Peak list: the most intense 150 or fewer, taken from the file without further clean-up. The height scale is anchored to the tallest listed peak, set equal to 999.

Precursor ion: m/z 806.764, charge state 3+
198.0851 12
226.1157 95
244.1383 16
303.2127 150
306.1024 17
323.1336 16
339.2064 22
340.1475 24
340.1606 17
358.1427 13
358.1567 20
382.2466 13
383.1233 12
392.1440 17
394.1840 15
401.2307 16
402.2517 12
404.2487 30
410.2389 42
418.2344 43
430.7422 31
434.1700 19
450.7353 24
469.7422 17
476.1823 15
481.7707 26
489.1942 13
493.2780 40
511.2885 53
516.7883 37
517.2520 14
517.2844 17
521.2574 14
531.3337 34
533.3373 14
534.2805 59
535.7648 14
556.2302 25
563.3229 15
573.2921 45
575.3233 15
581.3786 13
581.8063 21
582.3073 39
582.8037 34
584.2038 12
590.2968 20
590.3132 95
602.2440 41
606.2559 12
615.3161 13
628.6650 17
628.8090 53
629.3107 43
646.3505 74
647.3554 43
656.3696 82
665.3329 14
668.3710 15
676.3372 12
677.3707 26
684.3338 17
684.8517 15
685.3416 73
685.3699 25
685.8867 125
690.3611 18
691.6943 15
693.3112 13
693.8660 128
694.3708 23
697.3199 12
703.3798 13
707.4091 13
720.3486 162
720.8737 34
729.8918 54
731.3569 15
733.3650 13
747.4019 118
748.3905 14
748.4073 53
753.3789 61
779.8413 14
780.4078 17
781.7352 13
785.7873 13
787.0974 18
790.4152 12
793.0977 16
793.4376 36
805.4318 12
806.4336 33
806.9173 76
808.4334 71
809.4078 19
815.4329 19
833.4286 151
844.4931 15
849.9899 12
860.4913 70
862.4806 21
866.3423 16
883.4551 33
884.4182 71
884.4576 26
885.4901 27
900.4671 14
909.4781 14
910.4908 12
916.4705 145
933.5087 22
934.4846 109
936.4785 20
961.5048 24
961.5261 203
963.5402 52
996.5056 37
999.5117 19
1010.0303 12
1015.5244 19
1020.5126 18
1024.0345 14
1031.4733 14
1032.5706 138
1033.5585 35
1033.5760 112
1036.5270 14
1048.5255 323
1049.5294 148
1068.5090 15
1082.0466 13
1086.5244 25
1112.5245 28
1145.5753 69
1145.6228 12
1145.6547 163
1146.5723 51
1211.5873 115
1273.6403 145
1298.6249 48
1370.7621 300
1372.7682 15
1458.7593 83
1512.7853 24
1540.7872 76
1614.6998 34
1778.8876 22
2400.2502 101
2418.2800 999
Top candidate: RVMFGEITNPQLATITDLDKR (99%)
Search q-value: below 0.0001; Taxon: Caulobacter vibrioides; Neutral mass: 2417.270 Da; Order taken from the database: R1-V2, M3-F4, G5-E6, K20-R21
Peak annotations: 2418.2800 [precursor], 1048.5255 [b9], 1370.7621 [y12], 961.5261 [y8], 1145.6547 [y10], 720.3486 [b6], 833.4286 [b7], 303.2127 [y2], 1049.5294 [b9 iso1], 1273.6403 [b11], 916.4705 [b8-H2O], 1032.5706 [y9], 693.8660 [b12^2], 685.8867 [y12^2], 747.4019 [y6], 1033.5760 [y9 iso1], 934.4846 [b8], 1540.7872 [b14-H2O], 646.3505 [y5], 685.3416 [b12-NH3^2], 860.4913 [y7], 1145.5753 [b10], 534.2805 [b4], 511.2885 [PQLAT internal], 628.8090 [b11-NH3^2], 748.4073 [y6 iso1], 1146.5723 [b10 iso1], 573.2921 [b10^2], 418.2344 [y3], 647.3554 [y5 iso1], 629.3107 [b11-NH3^2 iso1], 410.2389 [PQLA internal], 516.7883 [y9^2], 793.4376 [y14^2], 720.8737 [b13-NH3^2], 531.3337 [y4], 430.7422 [y7^2], 677.3707 [y12-NH3^2], 694.3708 [b12^2 iso1], 815.4329 [b7-H2O], 340.1606 [NPQ internal], 684.8517 [b12-H2O^2], 517.2520 [b4-NH3], 1082.0466 [y19^2]

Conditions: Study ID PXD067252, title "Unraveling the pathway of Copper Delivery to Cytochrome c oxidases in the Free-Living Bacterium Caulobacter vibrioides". Derived from Caulobacter vibrioides NA1000. For digestion, trypsin was used. Instrument: timsTOF Pro.